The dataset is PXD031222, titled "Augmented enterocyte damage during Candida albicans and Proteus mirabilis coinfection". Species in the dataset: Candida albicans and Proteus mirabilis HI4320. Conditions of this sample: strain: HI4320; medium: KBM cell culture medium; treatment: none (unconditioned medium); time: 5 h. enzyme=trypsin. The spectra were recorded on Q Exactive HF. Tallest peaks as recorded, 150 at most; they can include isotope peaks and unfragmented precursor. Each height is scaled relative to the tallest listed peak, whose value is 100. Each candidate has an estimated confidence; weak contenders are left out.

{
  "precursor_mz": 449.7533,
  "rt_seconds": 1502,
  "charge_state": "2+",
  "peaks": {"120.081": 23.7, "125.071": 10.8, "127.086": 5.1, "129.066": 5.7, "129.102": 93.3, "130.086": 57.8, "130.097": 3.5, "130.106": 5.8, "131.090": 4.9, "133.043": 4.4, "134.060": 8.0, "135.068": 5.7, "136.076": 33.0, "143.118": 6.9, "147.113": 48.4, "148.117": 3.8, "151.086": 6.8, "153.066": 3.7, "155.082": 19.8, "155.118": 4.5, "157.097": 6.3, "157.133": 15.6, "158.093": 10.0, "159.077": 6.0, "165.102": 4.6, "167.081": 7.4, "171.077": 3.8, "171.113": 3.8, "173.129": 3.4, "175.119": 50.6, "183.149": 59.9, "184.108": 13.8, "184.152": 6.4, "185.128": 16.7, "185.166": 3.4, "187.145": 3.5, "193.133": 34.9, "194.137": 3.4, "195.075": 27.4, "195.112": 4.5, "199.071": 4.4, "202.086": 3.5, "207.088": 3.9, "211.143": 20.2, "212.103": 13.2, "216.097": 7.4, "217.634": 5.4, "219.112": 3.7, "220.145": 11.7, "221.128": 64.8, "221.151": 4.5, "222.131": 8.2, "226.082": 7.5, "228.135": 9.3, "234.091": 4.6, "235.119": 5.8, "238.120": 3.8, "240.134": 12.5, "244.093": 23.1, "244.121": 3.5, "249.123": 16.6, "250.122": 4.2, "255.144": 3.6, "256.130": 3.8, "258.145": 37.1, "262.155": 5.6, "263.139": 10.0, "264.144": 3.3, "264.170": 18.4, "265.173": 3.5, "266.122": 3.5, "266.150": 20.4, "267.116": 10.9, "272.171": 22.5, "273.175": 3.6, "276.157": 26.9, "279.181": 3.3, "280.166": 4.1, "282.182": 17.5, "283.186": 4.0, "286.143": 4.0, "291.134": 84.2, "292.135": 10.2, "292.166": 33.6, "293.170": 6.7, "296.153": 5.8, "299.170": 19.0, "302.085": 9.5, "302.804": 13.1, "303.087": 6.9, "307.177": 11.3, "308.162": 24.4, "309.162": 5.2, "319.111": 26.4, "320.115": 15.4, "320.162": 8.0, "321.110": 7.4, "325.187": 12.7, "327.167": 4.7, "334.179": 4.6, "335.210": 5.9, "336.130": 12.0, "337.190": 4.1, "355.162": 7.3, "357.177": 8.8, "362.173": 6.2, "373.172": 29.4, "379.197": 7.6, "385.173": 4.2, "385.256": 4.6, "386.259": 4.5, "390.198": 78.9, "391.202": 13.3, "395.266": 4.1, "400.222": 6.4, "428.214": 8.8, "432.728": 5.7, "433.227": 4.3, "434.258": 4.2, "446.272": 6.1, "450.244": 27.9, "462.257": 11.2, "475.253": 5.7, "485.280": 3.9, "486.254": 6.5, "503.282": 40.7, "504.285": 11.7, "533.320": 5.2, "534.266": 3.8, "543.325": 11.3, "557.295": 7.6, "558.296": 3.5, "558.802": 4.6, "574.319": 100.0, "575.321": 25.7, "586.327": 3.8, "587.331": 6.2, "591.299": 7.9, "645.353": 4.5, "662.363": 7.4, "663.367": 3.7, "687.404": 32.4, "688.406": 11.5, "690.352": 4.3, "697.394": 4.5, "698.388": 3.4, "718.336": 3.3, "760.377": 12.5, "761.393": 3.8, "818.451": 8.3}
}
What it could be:
* NPLAINEK, 0.99
Modified residues: none
Elemental formula: C39H67N11O13
Theoretical neutral mass: 897.4920 Da
Intensity explained: 40%
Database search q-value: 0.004
Source protein: S-adenosylmethionine:tRNA ribosyltransferase-isomerase (queA, B4EU12)
Precursor neutral mass: 897.492 Da
Residues the ladder does not order: N1-P2
Ions assigned: 129.102: y1-H2O+ | 130.086: y1-NH3+ | 130.106: y1-H2O+ isotope | 131.090: y1-NH3+ isotope | 147.113: y1+ | 148.117: y1+ isotope | 184.108: a2+ | 195.075: b2-NH3+ | 212.103: b2+ | 258.145: y2-H2O+ | 276.157: y2+ | 282.182: internal-PLA | 283.186: internal-PLA isotope | 299.170: internal-AIN | 307.177: b3-H2O+ | 308.162: b3-NH3+ | 325.187: b3+ | 357.177: internal-INE | 373.172: y3-NH3+ | 379.197: b4-NH3+ | 390.198: y3+ | 391.202: y3+ isotope | 395.266: internal-PLAI | 428.214: internal-AINE | 486.254: y4-NH3+ | 503.282: y4+ | 504.285: y4+ isotope | 557.295: y5-NH3+ | 558.296: y5-NH3+ isotope | 574.319: y5+ | 575.321: y5+ isotope | 687.404: y6+ | 688.406: y6+ isotope